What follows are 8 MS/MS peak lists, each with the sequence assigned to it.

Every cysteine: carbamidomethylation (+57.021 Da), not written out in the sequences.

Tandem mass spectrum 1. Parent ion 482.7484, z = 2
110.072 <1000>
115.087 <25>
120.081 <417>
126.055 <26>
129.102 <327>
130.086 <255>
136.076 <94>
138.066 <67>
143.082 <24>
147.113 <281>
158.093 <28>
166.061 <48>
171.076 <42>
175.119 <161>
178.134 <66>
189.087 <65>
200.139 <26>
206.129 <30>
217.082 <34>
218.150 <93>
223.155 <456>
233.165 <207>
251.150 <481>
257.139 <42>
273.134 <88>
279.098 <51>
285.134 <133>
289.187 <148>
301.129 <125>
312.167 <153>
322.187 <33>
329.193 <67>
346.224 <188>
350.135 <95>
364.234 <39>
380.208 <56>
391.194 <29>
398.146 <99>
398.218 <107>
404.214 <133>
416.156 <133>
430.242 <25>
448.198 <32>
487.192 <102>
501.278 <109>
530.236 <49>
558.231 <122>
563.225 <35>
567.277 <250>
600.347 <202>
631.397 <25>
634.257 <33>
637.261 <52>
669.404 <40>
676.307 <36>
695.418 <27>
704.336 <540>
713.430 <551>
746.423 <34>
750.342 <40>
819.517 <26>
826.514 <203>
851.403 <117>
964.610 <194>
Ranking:
1) LFHYDAAK [confident, 99%]
Modified residues: none
Share of listed intensity explained: 56%
Explained peaks: 110.072: imm(H) | 115.087: AA-CO internal | 120.081: imm(F) | 129.102: y1-H2O | 130.086: y1-NH3 | 136.076: imm(Y) | 143.082: AA internal | 147.113: y1 | 200.139: y2-H2O | 218.150: y2 | 233.165: a2 | 257.139: FH-CO internal | 273.134: HY-CO internal | 279.098: YD internal | 285.134: FH internal | 289.187: y3 | 301.129: HY internal | 350.135: YDA internal | 380.208: b3-H2O | 398.218: b3 | 404.214: y4 | 416.156: HYD internal | 448.198: FHY internal | 487.192: HYDA internal | 563.225: FHYD internal | 567.277: y5 | 676.307: b5 | 704.336: y6 | 851.403: y7

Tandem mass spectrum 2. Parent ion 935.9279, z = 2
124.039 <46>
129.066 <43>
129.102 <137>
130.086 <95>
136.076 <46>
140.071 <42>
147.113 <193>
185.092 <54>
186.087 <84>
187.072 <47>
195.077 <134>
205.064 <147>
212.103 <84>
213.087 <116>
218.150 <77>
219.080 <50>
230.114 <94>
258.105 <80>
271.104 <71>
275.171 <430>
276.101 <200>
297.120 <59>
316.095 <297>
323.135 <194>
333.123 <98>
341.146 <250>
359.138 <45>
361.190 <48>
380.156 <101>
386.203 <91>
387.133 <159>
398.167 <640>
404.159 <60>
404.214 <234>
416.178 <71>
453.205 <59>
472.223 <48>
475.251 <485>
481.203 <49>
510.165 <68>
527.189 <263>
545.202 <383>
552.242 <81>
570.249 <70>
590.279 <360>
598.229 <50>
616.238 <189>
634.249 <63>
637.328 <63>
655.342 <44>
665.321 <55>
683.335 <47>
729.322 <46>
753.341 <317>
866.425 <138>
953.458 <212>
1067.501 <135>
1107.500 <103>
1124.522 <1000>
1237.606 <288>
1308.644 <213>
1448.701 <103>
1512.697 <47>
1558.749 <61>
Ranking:
1) ETQGM(+15.99)AIGNSLYDAEGAK [confident, 99%]
Modified residues: oxidation on M5
Share of listed intensity explained: 78%
Explained peaks: 129.066: GA internal | 129.102: y1-H2O | 130.086: y1-NH3 | 136.076: imm(Y) | 147.113: y1 | 186.087: QG internal | 187.072: DA internal | 205.064: GM(+15.99) internal | 212.103: TQ-H2O internal | 213.087: b2-H2O | 218.150: y2 | 219.080: M(+15.99)A internal | 230.114: TQ internal | 275.171: y3 | 276.101: GM(+15.99)A internal | 333.123: QGM(+15.99) internal | 341.146: b3-H2O | 386.203: y4-H2O | 398.167: b4-H2O | 404.159: QGM(+15.99)A internal | 404.214: y4 | 416.178: b4 | 475.251: y5 | 545.202: b5-H2O | 570.249: b6-CH4SO | 590.279: y6 | 616.238: b6-H2O | 634.249: b6 | 683.335: b7-CH4SO | 729.322: b7-H2O | 753.341: y7 | 866.425: y8 | 953.458: y9 | 1067.501: y10 | 1107.500: y11-NH3 | 1124.522: y11 | 1237.606: y12 | 1308.644: y13 | 1448.701: y15-CH4SO | 1512.697: y15

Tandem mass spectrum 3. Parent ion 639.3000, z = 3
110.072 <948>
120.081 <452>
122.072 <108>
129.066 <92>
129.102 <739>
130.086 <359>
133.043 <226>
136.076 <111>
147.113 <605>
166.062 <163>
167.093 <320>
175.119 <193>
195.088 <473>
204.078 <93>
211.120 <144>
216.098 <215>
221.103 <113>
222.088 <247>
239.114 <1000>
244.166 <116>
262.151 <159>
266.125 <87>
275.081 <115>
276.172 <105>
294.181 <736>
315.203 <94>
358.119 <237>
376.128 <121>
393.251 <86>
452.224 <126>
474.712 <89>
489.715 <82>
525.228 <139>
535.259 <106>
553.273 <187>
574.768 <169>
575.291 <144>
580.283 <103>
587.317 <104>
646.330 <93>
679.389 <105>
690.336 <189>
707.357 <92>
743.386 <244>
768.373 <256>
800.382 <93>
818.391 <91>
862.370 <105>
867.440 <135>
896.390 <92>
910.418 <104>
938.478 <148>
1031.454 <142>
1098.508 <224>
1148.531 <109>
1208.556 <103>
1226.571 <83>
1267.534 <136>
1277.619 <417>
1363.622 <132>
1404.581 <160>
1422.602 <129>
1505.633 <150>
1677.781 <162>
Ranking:
1) THTNVHQCAVCNTVFK [confident, 99%]
Modified residues: only the fixed ones
Share of listed intensity explained: 70%
Explained peaks: 110.072: imm(H) | 120.081: imm(F) | 129.102: y1-H2O | 130.086: y1-NH3 | 133.043: imm(C(cam)) | 147.113: y1 | 211.120: a2 | 216.098: TN internal | 221.103: b2-H2O | 239.114: b2 | 266.125: HQ internal | 275.081: CN internal | 276.172: y2-H2O | 294.181: y2 | 358.119: CNT-H2O internal | 376.128: CNT internal | 393.251: y3 | 452.224: HTNV internal | 489.715: b8++ | 525.228: b9++ | 535.259: b5-H2O | 553.273: b5 | 574.768: b10++ | 690.336: b6 | 768.373: y6 | 800.382: b7-H2O | 818.391: b7 | 867.440: y7 | 938.478: y8 | 1031.454: b9-H2O | 1098.508: y9 | 1148.531: b10 | 1208.556: y10-H2O | 1226.571: y10 | 1363.622: y11 | 1404.581: b12-H2O | 1422.602: b12 | 1505.633: b13-H2O | 1677.781: y14

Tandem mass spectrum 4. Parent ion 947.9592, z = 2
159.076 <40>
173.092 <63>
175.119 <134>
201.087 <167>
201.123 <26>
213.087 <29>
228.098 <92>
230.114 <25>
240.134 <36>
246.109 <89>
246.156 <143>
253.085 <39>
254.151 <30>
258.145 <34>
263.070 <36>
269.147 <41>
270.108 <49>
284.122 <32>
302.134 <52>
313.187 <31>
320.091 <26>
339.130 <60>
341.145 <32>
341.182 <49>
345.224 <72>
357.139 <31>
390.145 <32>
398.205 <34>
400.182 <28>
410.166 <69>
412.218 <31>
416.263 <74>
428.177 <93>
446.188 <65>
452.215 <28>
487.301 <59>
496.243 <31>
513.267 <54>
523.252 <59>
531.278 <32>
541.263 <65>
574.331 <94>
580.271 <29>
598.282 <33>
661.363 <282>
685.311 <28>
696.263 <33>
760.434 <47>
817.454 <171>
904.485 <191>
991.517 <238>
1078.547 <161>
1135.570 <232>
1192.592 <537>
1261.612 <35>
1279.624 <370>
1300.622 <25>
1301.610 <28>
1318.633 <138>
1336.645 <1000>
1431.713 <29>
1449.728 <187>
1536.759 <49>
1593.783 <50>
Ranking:
1) AETGSLGSGGSSSGVSSAAVAR [confident, 99%]
Modified residues: none
Share of listed intensity explained: 85%
Explained peaks: 159.076: TG internal | 173.092: a2 | 175.119: y1 | 201.087: b2 | 201.123: SL internal | 228.098: TGS-H2O internal | 230.114: SAA internal | 240.134: GSL-H2O internal | 246.109: TGS internal | 246.156: y2 | 258.145: GSL internal | 284.122: b3-H2O | 302.134: b3 | 313.187: AAVA internal | 341.145: b4-H2O | 345.224: y3 | 416.263: y4 | 428.177: b5-H2O | 446.188: b5 | 487.301: y5 | 541.263: b6-H2O | 574.331: y6 | 598.282: b7-H2O | 661.363: y7 | 685.311: b8-H2O | 760.434: y8 | 817.454: y9 | 904.485: y10 | 991.517: y11 | 1078.547: y12 | 1135.570: y13 | 1192.592: y14 | 1261.612: y15-H2O | 1279.624: y15 | 1318.633: y16-H2O | 1336.645: y16 | 1431.713: y17-H2O | 1449.728: y17 | 1536.759: y18 | 1593.783: y19

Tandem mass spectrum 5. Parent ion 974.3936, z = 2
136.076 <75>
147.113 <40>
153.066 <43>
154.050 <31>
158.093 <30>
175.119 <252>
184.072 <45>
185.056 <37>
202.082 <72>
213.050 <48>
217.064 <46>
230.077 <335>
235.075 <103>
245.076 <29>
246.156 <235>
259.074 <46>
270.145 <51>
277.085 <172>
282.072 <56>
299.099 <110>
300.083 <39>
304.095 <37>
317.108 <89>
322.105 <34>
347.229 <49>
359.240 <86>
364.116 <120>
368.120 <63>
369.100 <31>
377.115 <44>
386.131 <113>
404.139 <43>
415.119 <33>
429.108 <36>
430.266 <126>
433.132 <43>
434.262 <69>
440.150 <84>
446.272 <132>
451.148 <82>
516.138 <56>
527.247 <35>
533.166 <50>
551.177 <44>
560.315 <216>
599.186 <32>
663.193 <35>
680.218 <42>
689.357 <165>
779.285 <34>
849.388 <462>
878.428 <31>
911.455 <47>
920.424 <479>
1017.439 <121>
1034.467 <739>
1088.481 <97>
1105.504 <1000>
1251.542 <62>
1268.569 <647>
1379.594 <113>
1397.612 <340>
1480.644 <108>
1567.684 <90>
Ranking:
1) NDSSM(+15.99)EYANACENSIAR [confident, 99%]
Modified residues: oxidation on M5
Share of listed intensity explained: 88%
Explained peaks: 136.076: imm(Y) | 158.093: y1-NH3 | 175.119: y1 | 202.082: a2 | 213.050: b2-NH3 | 217.064: SM(+15.99)-H2O internal | 230.077: b2 | 235.075: SM(+15.99) internal | 246.156: y2 | 259.074: M(+15.99)E-H2O internal | 277.085: M(+15.99)E internal | 299.099: b3-H2O | 300.083: b3-NH3 | 304.095: SSM(+15.99)-H2O internal | 317.108: b3 | 322.105: SSM(+15.99) internal | 359.240: y3 | 364.116: SM(+15.99)E internal | 386.131: b4-H2O | 404.139: b4 | 440.150: M(+15.99)EY internal | 446.272: y4 | 451.148: SSM(+15.99)E internal | 533.166: b5-H2O | 551.177: b5 | 560.315: y5 | 663.193: b6-NH3 | 680.218: b6 | 689.357: y6 | 779.285: b7-CH4SO | 849.388: y7 | 920.424: y8 | 1017.439: y9-NH3 | 1034.467: y9 | 1088.481: y10-NH3 | 1105.504: y10 | 1251.542: y11-NH3 | 1268.569: y11 | 1379.594: y12-H2O | 1397.612: y12 | 1480.644: y13-CH4SO | 1567.684: y14-CH4SO

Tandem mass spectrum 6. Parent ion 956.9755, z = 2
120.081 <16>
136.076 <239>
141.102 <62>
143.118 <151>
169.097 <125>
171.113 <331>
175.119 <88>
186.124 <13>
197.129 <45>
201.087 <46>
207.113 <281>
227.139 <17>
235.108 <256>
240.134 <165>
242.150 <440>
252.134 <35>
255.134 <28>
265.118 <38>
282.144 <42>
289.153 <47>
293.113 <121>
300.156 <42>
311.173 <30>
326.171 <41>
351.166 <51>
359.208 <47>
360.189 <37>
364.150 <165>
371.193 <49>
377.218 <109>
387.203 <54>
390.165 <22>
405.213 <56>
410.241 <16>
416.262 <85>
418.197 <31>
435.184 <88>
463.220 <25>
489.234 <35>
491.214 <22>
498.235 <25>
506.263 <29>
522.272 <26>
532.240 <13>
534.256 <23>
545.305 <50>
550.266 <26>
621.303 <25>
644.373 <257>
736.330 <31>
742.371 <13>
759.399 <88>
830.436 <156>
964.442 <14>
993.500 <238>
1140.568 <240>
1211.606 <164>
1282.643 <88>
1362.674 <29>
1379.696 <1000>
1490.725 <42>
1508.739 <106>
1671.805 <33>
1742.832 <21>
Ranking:
1) AVAYEPAAFYADVEQLR [confident, 99%]
Modified residues: none
Share of listed intensity explained: 87%
Explained peaks: 120.081: imm(F) | 136.076: imm(Y) | 141.102: PA-CO internal | 143.118: a2 | 169.097: PA internal | 171.113: b2 | 175.119: y1 | 207.113: AY-CO internal | 235.108: AY internal | 240.134: PAA internal | 242.150: b3 | 265.118: YE-CO internal | 293.113: YE internal | 364.150: AYE internal | 371.193: EQL internal | 377.218: a4 | 387.203: b4-H2O | 390.165: YEP internal | 405.213: b4 | 416.262: y3 | 463.220: VAYE internal | 506.263: a5 | 534.256: b5 | 545.305: y4 | 550.266: PAAFY internal | 621.303: PAAFYA internal | 644.373: y5 | 742.371: y6-NH3 | 759.399: y6 | 830.436: y7 | 993.500: y8 | 1140.568: y9 | 1211.606: y10 | 1282.643: y11 | 1362.674: y12-NH3 | 1379.696: y12 | 1490.725: y13-H2O | 1508.739: y13 | 1671.805: y14 | 1742.832: y15

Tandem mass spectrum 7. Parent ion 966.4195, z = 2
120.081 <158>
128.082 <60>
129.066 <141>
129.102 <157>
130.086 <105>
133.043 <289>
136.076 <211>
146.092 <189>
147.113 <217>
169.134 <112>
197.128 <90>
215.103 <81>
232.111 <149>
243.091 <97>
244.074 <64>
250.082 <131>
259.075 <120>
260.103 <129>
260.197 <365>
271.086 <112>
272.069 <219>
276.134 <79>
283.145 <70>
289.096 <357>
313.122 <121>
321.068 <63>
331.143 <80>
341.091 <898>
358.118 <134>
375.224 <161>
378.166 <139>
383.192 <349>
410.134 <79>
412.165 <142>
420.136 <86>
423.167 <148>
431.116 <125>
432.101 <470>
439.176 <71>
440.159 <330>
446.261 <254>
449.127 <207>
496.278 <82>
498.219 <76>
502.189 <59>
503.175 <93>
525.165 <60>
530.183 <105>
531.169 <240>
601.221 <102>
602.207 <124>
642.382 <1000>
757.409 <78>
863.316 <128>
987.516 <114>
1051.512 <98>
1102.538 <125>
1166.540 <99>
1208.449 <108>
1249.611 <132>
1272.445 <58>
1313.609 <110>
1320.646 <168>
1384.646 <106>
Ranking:
1) QCCVAFDFM(+15.99)DPVADLK [confident, 99%]
Modified residues: oxidation on M9
Share of listed intensity explained: 64%
Explained peaks: 120.081: imm(F) | 129.102: y1-H2O | 130.086: y1-NH3 | 133.043: imm(C(cam)) | 147.113: y1 | 169.134: PV-CO internal | 197.128: PV internal | 260.197: y2 | 271.086: b2-H2O | 272.069: b2-NH3 | 289.096: b2 | 321.068: CC internal | 331.143: CVA internal | 375.224: y3 | 383.192: DPVA internal | 420.136: CCV internal | 431.116: b3-H2O | 432.101: b3-NH3 | 446.261: y4 | 449.127: b3 | 496.278: PVADL internal | 525.165: DFM(+15.99)D internal | 530.183: b4-H2O | 531.169: b4-NH3 | 601.221: b5-H2O | 602.207: b5-NH3 | 642.382: y6 | 757.409: y7 | 863.316: b7-H2O | 987.516: y9-CH4SO | 1051.512: y9 | 1102.538: y10-CH4SO | 1166.540: y10 | 1249.611: y11-CH4SO | 1272.445: b10-H2O | 1313.609: y11 | 1320.646: y12-CH4SO | 1384.646: y12

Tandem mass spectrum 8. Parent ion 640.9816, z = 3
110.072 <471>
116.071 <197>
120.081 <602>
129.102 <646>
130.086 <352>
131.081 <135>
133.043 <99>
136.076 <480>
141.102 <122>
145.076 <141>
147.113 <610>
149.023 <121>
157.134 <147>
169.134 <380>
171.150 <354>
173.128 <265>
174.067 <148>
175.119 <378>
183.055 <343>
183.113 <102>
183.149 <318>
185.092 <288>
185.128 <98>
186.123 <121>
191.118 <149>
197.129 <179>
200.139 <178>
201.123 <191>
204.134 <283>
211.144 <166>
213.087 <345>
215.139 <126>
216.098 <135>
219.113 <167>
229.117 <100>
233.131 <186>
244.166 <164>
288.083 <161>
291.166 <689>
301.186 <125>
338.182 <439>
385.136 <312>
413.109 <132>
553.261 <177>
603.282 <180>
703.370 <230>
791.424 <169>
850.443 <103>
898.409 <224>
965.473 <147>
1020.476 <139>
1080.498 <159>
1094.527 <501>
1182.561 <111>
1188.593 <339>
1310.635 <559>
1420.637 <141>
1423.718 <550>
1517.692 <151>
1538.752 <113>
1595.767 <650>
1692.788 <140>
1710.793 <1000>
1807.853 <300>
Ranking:
1) IPDGDLGTQLRSDFDSGK [confident, 99%]
Modified residues: none
Share of listed intensity explained: 45%
Explained peaks: 120.081: imm(F) | 129.102: y1-H2O | 130.086: y1-NH3 | 147.113: y1 | 183.149: a2 | 186.123: y2-H2O | 204.134: y2 | 211.144: b2 | 288.083: DGD internal | 291.166: y3 | 385.136: PDGD internal | 553.261: y5 | 1310.635: y12 | 1423.718: y13 | 1538.752: y14 | 1595.767: y15 | 1692.788: y16-H2O | 1710.793: y16 | 1807.853: y17

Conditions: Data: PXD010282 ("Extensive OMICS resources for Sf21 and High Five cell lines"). The study covers Spodoptera frugiperda and Trichoplusia ni. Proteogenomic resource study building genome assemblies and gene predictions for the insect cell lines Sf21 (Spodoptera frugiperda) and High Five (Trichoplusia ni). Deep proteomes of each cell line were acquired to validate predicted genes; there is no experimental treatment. Protease used: trypsin. Charge deconvolution was applied to those fragments whose charge was readable.